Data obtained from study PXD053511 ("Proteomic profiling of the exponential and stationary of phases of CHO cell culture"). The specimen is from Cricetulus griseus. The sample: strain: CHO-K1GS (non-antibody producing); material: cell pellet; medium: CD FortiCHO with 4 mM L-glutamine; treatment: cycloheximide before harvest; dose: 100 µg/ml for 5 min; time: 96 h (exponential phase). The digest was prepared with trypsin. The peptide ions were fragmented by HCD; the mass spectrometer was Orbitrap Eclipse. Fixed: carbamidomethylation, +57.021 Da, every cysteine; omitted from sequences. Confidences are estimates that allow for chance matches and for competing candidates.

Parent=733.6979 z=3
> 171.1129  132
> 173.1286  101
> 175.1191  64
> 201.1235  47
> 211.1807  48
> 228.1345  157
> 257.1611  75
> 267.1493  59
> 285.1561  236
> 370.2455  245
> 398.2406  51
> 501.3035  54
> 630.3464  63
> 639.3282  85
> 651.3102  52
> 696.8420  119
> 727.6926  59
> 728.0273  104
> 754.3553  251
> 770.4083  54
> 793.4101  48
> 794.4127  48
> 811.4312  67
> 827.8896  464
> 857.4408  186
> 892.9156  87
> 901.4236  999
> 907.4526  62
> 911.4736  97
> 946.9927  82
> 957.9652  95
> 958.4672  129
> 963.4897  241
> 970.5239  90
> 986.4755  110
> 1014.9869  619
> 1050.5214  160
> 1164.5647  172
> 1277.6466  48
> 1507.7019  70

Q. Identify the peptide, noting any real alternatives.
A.
1. GIGGIFFDDLNSPSKEEAFR (very strong)

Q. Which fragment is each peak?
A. [(171.1129, "b2"), (175.1191, "y1"), (228.1345, "b3"), (257.1611, "a4"), (285.1561, "b4"), (370.2455, "a5"), (398.2406, "b5"), (639.3282, "y11(2+)"), (651.3102, "y5"), (696.8420, "y12(2+)"), (727.6926, "parent-H2O(3+)"), (728.0273, "parent-NH3(3+)"), (754.3553, "y13(2+)"), (827.8896, "y14(2+)"), (892.9156, "y15-NH3(2+)"), (901.4236, "y15(2+)"), (957.9652, "y16(2+)"), (958.4672, "y16(2+) iso1"), (963.4897, "y8"), (986.4755, "y17(2+)"), (1014.9869, "y18(2+)"), (1050.5214, "y9"), (1164.5647, "y10"), (1277.6466, "y11"), (1507.7019, "y13")]